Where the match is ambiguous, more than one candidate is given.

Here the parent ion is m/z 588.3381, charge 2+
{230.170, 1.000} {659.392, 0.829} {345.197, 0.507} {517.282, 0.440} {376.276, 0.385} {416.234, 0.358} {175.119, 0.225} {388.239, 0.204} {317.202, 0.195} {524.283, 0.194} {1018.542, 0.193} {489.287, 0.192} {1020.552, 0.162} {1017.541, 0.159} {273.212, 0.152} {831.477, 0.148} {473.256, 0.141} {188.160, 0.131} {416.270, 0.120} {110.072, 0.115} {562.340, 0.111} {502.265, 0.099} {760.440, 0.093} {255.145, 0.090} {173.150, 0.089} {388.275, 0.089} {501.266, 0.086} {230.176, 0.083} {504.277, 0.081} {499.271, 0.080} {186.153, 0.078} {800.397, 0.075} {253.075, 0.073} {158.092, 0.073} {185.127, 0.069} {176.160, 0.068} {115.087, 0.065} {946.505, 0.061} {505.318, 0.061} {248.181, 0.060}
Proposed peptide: [+229.1629]-DATPGEK[+229.1629] (confidence 0.99)
Modifications: a TMT 6/10/11-plex tag on the N-terminus and a TMT 6/10/11-plex tag on K7
Molecular formula: C45[13C]8H88N10[15N]2O17
Calculated mass: 1174.6599 Da
Matched intensity: 63%
Protein match: DNA excision repair protein ERCC-6-like (ERCC6L, Q2NKX8)
Position in protein: 301-307
Peak labels:
| m/z | ion |
|---|---|
| 230.170 | tag ion |
| 659.392 | y4 |
| 345.197 | b1 |
| 517.282 | b3 |
| 376.276 | y1 |
| 416.234 | b2 |
| 388.239 | a2 |
| 317.202 | a1 |
| 489.287 | a3 |
| 831.477 | y6 |
| 562.340 | y3 |
| 760.440 | y5 |
| 499.271 | b3-H2O |
| 800.397 | b6 |
| 505.318 | y2 |

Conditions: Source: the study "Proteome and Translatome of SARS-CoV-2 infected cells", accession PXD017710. Origin (species): Homo sapiens. Enzymatic digestion was performed using trypsin. Note that the data were acquired on Q Exactive HF with HCD fragmentation.